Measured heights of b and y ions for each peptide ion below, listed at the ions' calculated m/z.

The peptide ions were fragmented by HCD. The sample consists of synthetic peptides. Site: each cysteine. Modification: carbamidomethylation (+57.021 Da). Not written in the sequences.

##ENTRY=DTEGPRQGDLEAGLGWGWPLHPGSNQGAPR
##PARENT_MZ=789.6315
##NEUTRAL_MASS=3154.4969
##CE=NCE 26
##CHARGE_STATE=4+
#m/z | Abund | Annotation
272.172 | 19 | y2
442.223 | 32 | y9^2
510.752 | 63 | y10^2
535.249 | 38 | b10^2
553.943 | 66 | y15^3
599.770 | 166 | b11^2
615.821 | 397 | y12^2
635.289 | 136 | b12^2
663.800 | 291 | b13^2
708.860 | 250 | y13^2
720.342 | 77 | b14^2
737.371 | 463 | y14^2
748.852 | 87 | b15^2
830.411 | 427 | y15^2
858.921 | 999 | y16^2
870.403 | 73 | b17^2
883.438 | 352 | y9
915.463 | 136 | y17^2
919.432 | 28 | b26^3
943.974 | 302 | y18^2
956.407 | 98 | b9
979.493 | 152 | y19^2
980.481 | 79 | y28^3
1020.497 | 66 | y10
1069.491 | 72 | b10
1198.533 | 94 | b11
1230.634 | 109 | y12
1269.571 | 37 | b12
1326.592 | 179 | b13
1496.698 | 85 | b15

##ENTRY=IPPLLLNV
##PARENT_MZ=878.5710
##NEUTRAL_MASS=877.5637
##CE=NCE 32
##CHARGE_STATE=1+
#m/z | Abund | Annotation
211.144 | 399 | b2
232.129 | 38 | y2
308.197 | 553 | b3
345.213 | 18 | y3
421.281 | 865 | b4
458.297 | 17 | y4
534.365 | 859 | b5
647.449 | 260 | b6
668.434 | 137 | y6
761.492 | 57 | b7
765.487 | 999 | y7

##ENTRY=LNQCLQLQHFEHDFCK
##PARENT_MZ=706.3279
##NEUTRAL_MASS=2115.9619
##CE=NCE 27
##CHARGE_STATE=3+
#m/z | Abund | Annotation
147.113 | 18 | y1
228.134 | 116 | b2
307.143 | 27 | y2
356.193 | 52 | b3
454.212 | 55 | y3
560.237 | 30 | y8^2
569.239 | 17 | y4
624.267 | 15 | y9^2
680.809 | 154 | y10^2
706.343 | 999 | b11^2
744.838 | 116 | y11^2
801.380 | 237 | y12^2
835.340 | 21 | y6
881.395 | 472 | y13^2
945.425 | 300 | y14^2
982.409 | 50 | y7
1002.446 | 173 | y15^2
1119.468 | 53 | y8

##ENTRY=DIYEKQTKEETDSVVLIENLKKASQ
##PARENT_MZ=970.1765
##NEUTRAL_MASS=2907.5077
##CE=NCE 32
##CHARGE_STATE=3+
#m/z | Abund | Annotation
147.076 | 497 | y1
229.118 | 675 | b2
234.108 | 490 | y2
305.146 | 111 | y3
392.182 | 519 | b3
394.735 | 113 | y7^2
433.241 | 867 | y4
459.256 | 196 | y8^2
515.798 | 295 | y9^2
521.224 | 341 | b4
561.336 | 548 | y5
572.340 | 341 | y10^2
621.874 | 301 | y11^2
649.319 | 103 | b5
683.330 | 103 | b11^2
740.844 | 391 | b12^2
777.378 | 396 | b6
784.360 | 430 | b13^2
788.462 | 613 | y7
833.894 | 506 | b14^2
878.425 | 305 | b7
883.428 | 502 | b15^2
917.505 | 999 | y8
939.970 | 272 | b16^2
952.005 | 107 | y17^2
1006.520 | 95 | b8
1030.589 | 835 | y9
1066.576 | 169 | y19^2
1130.605 | 171 | y20^2
1135.563 | 88 | b9
1143.673 | 649 | y10
1194.653 | 104 | y21^2
1242.742 | 363 | y11
1264.606 | 71 | b10
1341.810 | 92 | y12
1381.727 | 61 | b24^2

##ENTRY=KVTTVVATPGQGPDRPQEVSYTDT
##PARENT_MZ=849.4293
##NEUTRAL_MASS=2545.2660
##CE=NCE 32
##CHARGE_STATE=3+
#m/z | Abund | Annotation
120.066 | 576 | y1
228.171 | 219 | b2
235.092 | 999 | y2
314.705 | 20 | b6^2
329.218 | 244 | b3
336.140 | 561 | y3
350.224 | 54 | b7^2
400.747 | 55 | b8^2
430.266 | 138 | b4
449.274 | 9 | b9^2
477.785 | 20 | b10^2
499.203 | 145 | y4
529.334 | 574 | b5
541.814 | 17 | b11^2
570.325 | 57 | b12^2
586.235 | 72 | y5
628.403 | 456 | b6
685.304 | 23 | y6
699.440 | 409 | b7
704.323 | 11 | y12^2
754.415 | 76 | b15^2
800.488 | 653 | b8
866.971 | 80 | b17^2
873.900 | 34 | y16^2
897.540 | 10 | b9
931.492 | 329 | b18^2
954.562 | 38 | b10
981.026 | 289 | b19^2
1024.542 | 274 | b20^2
1082.620 | 47 | b11
1106.074 | 133 | b21^2
1139.642 | 24 | b12
1156.598 | 43 | b22^2
1214.111 | 17 | b23^2